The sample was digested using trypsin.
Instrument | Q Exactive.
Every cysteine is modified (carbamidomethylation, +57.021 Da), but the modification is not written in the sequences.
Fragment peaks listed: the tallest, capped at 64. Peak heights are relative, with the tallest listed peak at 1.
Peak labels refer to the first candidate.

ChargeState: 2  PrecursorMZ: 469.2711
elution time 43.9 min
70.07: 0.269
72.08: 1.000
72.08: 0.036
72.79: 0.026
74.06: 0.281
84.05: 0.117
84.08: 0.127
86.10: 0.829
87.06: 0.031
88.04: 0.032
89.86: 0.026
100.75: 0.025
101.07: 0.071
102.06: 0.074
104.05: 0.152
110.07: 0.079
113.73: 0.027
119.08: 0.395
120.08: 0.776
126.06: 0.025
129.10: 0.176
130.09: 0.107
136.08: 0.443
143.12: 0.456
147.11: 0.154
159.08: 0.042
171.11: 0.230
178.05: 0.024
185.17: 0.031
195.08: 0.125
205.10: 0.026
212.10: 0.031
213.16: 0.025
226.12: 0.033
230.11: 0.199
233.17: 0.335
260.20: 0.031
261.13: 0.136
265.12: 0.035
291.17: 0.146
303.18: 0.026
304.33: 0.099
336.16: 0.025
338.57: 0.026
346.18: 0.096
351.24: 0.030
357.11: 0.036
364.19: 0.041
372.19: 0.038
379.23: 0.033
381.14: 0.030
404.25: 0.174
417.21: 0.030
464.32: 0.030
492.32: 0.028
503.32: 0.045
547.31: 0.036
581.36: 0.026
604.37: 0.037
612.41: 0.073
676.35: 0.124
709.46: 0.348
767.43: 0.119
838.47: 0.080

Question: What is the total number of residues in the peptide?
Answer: Residues: 9.

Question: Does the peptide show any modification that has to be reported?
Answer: No, there is none to report.

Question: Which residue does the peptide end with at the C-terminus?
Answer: K = lysine.

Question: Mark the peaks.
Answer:
- y1, 147.11
- y3, 291.17
- y4, 404.25
- y5, 503.32
- y6, 604.37
- y7, 767.43
- y8, 838.47
- b2, 171.11
- y1-H2O, 129.10
- y1-NH3, 130.09
- b4-H2O, 417.21
- a2, 143.12
- internal VI-CO, 185.17
- internal VI, 213.16
- internal YT, 265.12
- internal AYT, 336.16
- internal YTV-H2O, 346.18
- internal YTV, 364.19
- imm. V, 72.08
- imm. T, 74.06
- imm. K-NH3, 84.08
- imm. L/I, 86.10
- imm. Y, 136.08

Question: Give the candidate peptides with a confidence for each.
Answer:
1. VAYTVIGSK, confident, 99%